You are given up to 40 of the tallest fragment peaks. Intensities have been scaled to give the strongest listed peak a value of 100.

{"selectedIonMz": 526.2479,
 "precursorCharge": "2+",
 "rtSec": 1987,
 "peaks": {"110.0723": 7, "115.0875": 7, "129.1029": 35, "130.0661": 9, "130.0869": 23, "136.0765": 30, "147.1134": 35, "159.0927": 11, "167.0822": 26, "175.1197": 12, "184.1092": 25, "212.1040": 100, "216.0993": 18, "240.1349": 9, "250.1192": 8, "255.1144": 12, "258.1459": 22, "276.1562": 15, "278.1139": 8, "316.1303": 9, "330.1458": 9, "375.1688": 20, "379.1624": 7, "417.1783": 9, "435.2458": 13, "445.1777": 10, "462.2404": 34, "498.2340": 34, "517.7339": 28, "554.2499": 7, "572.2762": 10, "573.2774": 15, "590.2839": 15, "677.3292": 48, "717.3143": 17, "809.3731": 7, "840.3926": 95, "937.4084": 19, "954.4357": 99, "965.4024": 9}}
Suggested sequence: PNYSQWQ(deam)K
Assignment confidence: firm
Chemical formula: C48H66N12O15; Calculated monoisotopic mass: 1050.4771 Da; Precursor error: +4.0 ppm; Intensity explained: 75%; From protein: V-type proton ATPase subunit C 2 (ATP6V1C2, Q8NEY4); Taxon: Homo sapiens; Observed mass: 1050.481 Da
Fragment matches: {"129.1029": "y1-H2O", "130.0869": "y1-NH3", "136.0765": "immonium Y", "147.1134": "y1", "159.0927": "immonium W", "184.1092": "a2", "212.1040": "b2", "216.0993": "int(SQ)", "250.1192": "int(NY-CO)", "258.1459": "y2-H2O", "276.1562": "y2", "278.1139": "int(NY)", "316.1303": "int(WQ(deam))", "375.1688": "b3", "379.1624": "int(YSQ)", "445.1777": "b4-NH3", "462.2404": "y3", "517.7339": "parent-NH3²⁺", "677.3292": "y5", "840.3926": "y6", "937.4084": "y7-NH3", "954.4357": "y7"}

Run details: Sample: Homo sapiens. The proteins had been digested by trypsin. Tandem mass spectra were obtained by HCD.